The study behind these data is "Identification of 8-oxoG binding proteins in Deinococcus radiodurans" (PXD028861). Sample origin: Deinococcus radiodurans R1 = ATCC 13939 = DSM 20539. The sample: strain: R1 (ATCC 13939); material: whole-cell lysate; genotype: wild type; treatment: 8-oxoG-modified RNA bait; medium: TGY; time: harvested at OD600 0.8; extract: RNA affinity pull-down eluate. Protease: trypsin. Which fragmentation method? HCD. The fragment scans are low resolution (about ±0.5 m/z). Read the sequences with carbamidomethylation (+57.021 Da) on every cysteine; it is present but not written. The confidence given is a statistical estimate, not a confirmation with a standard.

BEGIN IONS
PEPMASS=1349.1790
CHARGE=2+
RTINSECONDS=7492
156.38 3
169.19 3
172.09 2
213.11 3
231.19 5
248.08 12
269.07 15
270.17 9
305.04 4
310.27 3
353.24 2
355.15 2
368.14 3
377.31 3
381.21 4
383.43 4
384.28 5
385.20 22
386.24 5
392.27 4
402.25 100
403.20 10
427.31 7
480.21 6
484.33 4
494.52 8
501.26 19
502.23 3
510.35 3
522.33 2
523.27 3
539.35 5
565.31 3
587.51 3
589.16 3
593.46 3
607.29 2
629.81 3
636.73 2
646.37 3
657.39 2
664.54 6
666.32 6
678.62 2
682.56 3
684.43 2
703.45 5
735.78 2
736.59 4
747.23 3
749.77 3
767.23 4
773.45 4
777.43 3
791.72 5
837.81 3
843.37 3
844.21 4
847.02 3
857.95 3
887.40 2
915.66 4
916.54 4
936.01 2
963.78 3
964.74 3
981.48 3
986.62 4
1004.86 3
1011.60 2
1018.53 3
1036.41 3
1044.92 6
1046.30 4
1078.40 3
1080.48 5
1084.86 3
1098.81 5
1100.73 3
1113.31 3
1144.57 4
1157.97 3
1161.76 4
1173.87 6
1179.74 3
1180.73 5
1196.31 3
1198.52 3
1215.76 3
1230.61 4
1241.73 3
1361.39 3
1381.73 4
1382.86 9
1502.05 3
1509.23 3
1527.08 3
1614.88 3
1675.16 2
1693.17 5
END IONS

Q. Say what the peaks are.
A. 248.08 = y2 +ND, 305.04 = y3 +G, 402.25 = y4 +P, 501.26 = y5 +V, 381.21 = b4, 593.46 = b6 +VI, 664.54 = b7 +A, 963.78 = b10 +LAD, 1179.74 = b12 +TD, 1381.73 = b14 +SD, 231.19 = y2-17, 384.28 = y4-18, 385.20 = y4-17, 484.33 = y5-17, 494.52 = y9-18^2, 646.37 = b7-18, 1161.76 = b12-18, 353.24 = a4, 386.24 = y4-17 13C, 403.20 = y4 13C, 502.23 = y5 13C

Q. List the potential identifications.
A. {"LGIPVIALADTDSDPDVIDYIVPGND": "confident"}

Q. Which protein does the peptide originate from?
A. Small ribosomal subunit protein uS2 (rpsB, Q9RU79), residues 179 to 204.

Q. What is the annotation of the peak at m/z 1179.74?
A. The peak at m/z 1179.74 is b12: the first 12 residues (LGIPVIALADTD), charge 1+.

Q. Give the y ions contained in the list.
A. y2, y3, y4 and y5.

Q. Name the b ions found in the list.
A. b4, b6, b7, b10, b12 and b14.